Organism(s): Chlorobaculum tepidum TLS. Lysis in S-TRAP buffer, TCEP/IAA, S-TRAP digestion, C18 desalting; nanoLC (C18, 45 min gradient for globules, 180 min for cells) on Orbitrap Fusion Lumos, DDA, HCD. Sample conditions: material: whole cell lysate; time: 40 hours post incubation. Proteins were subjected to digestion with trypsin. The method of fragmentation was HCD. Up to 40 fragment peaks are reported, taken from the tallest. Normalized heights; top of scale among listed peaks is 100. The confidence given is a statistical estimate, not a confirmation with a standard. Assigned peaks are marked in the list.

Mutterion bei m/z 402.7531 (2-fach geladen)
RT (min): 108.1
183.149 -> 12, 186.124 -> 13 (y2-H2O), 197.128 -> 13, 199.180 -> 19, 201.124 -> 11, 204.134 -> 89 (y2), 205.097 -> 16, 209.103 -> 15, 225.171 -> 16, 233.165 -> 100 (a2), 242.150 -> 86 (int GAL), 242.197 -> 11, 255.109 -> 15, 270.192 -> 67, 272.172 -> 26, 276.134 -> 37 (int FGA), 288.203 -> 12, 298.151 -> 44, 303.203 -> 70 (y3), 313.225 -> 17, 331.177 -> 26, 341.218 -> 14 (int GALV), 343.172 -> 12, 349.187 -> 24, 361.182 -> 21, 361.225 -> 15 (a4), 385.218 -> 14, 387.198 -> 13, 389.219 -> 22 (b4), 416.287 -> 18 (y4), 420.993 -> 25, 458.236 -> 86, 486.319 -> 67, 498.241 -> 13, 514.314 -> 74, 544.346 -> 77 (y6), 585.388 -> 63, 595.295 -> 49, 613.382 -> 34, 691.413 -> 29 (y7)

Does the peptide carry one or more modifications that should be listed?
Negative.

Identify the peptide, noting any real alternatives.
1) LFGALVGK (high, 99%)
Likely co-fragmented peptide: RLPFVHADRP [z=3] - 270.192 [b2] | 272.172 [y2] | 387.198 [y3] | 458.236 [y4] | 514.314 [b4] | 595.295 [y5] | 613.382 [b5]